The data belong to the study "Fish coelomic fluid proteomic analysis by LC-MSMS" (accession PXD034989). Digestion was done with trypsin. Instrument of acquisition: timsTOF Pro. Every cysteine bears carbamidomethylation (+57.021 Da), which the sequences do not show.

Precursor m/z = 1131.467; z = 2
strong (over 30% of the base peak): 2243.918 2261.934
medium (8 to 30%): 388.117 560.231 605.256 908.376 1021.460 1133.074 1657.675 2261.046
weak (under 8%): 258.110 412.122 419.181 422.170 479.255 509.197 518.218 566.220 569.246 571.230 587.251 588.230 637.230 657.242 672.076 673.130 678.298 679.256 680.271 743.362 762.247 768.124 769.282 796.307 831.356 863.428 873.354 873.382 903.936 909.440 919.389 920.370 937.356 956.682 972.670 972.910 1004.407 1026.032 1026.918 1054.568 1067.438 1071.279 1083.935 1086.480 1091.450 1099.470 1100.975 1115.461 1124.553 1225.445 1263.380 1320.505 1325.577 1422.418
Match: QEM(ox)LSPSECYILDNGSDCK (confidence 99%)
Mods: oxidation on M3; Calculated monoisotopic mass: 2260.9286 Da; Share of listed intensity explained: 51%; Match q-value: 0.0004; Residues the ladder does not order: M3-L4, P6-Y10, L12-D13, D17-K19
Fragment assignments:
p	2261.93
b5	605.26
y14	1657.68
y8	908.38
b3-17	388.12
y9	1021.46
p-64(2+)	1099.47
y4	509.20
b5-18	587.25
y5	566.22
y3	422.17
y6	680.27
y18(2+)	1067.44
b2	258.11
b4	518.22
b5-17	588.23
int. PSECY	637.23